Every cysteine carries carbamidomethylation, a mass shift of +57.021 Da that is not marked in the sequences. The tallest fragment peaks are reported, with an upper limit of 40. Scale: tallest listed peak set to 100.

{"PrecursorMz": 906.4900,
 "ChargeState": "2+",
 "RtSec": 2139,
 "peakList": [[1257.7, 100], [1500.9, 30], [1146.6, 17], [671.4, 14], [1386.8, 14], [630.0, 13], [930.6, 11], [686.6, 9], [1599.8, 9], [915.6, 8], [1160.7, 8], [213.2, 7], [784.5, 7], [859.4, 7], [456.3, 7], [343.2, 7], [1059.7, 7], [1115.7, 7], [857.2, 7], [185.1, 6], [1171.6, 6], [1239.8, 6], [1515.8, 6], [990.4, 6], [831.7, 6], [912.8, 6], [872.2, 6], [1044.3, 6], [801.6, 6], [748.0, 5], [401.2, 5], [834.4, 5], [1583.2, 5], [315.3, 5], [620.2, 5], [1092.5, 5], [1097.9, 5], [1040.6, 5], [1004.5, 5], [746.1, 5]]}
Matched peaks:
y(3) +ILR 401.2
y(6) +TIA 686.6
y(7) +D 801.6
y(8) +E 930.6
y(9) +E 1059.7
y(10) +T 1160.7
y(11) +P 1257.7
y(12) +E 1386.8
y(13) +N 1500.9
y(14) +V 1599.8
y(15)^2 +L 857.2
b(2) +VL 213.2
y(7)-NH3 784.5
y(11)-H2O 1239.8
a(2) 185.1
Best match: VLVNEPTEEDTIAILR, probability 0.99
Mods: none
Chemical formula: C79H134N20O28
Share of listed intensity explained: 57%
Cleavages seen: 11 of 15
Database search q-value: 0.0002

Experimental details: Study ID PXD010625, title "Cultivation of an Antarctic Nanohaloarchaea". Sample conditions: run type: fraction series; organism: Candidatus Nanohaloarchaeum antarcticus with Halorubrum lacusprofundi (enrichment co-culture); material: cells (whole cell protein extract); extract: SDS-PAGE gel slice, in-gel trypsin digest; fraction: gel slice 52-95 kDa. Digested with trypsin. The peptides were measured on Orbitrap Fusion Lumos. Fragment tolerance: 0.5 m/z.